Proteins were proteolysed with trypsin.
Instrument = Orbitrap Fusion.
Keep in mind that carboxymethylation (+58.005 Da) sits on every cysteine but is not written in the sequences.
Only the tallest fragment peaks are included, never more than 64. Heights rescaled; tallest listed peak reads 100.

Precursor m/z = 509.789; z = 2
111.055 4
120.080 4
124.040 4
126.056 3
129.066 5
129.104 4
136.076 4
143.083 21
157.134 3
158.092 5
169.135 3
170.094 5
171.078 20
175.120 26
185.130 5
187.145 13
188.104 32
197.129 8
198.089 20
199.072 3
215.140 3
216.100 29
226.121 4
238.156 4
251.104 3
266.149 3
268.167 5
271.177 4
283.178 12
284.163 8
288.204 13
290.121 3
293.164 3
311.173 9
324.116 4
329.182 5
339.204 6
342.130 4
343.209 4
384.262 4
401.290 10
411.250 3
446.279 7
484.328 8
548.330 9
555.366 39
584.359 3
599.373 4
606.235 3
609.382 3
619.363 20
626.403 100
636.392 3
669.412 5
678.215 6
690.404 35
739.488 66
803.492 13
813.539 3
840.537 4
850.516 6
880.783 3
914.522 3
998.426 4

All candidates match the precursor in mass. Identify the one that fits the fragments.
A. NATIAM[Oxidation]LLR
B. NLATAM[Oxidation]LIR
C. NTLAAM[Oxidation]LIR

C

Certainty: firm
Assigned peaks:
- y1-NH3, 158.09
- y1, 175.12
- a2, 188.10
- b2-H2O, 198.09
- b2-NH3, 199.07
- b2, 216.10
- y4-NH3^2, 266.15
- y2-NH3, 271.18
- y2, 288.20
- internal AAM[Oxidation], 290.12
- b3-H2O, 311.17
- b3, 329.18
- y3-NH3, 384.26
- y3, 401.29
- y4-CH4SO, 484.33
- y4, 548.33
- y5-CH4SO, 555.37
- y5, 619.36
- y6-CH4SO, 626.40
- y6, 690.40
- y7-CH4SO, 739.49
- y7, 803.49
- y8-CH4SO, 840.54